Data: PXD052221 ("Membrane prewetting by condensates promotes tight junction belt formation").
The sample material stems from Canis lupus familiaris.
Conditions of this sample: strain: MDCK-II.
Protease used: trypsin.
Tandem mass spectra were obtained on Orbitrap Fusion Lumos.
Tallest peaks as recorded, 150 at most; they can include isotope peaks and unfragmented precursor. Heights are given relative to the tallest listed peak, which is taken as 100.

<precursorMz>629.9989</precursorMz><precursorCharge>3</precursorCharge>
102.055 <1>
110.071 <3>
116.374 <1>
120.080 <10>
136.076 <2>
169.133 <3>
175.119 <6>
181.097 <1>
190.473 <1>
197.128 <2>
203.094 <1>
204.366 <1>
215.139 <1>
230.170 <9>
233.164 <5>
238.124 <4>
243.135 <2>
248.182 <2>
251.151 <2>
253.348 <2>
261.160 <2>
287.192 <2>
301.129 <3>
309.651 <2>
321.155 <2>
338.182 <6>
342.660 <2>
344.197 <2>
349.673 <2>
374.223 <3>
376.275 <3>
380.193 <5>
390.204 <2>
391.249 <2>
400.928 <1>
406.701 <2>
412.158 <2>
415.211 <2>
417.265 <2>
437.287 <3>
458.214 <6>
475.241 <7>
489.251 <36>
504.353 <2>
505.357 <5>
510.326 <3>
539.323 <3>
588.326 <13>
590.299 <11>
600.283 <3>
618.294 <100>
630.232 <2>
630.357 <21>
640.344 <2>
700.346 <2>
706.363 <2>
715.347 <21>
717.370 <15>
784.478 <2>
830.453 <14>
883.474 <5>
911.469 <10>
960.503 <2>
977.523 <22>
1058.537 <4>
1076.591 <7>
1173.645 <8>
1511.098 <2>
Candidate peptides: {"(+229.16)-GSDEPPVFLEIHYR": 0.99}
Modified residues: a TMT 6/10/11-plex tag on the N-terminus
Molecular formula: C84[13C]4H131N20[15N]O25
Mass error: +1.0 ppm
Explained intensity: 83%
Bonds covered: 13 of 13
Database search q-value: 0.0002
Source protein: Cytosol aminopeptidase (LAP3, A0A8C0M6L4)
Residues: 254-267
Measured neutral mass: 1886.975 Da
Order taken from the database: none
Fragment ions: 175.119 [y1] | 338.182 [y2] | 475.241 [y3] | 238.124 [y3^2] | 588.326 [y4] | 717.370 [y5] | 830.453 [y6] | 977.523 [y7] | 1076.591 [y8] | 1173.645 [y9] | 287.192 [b1] | 374.223 [b2] | 489.251 [b3] | 618.294 [b4] | 715.347 [b5] | 911.469 [b7] | 1058.537 [b8] | 321.155 [y2-17] | 458.214 [y3-17] | 700.346 [y5-17] | 960.503 [y7-17] | 600.283 [b4-18] | 590.299 [a4] | 883.474 [a7] | 169.133 [internal-PV-28] | 197.128 [internal-PV] | 215.139 [internal-LE-28] | 233.164 [internal-FL-28] | 243.135 [internal-LE] | 251.151 [internal-IH] | 261.160 [internal-FL] | 301.129 [internal-HY] | 344.197 [internal-PVF] | 380.193 [internal-EIH] | 390.204 [internal-FLE] | 102.055 [immonium E] | 110.071 [immonium H] | 120.080 [immonium F] | 136.076 [immonium Y] | 230.170 [tag ion]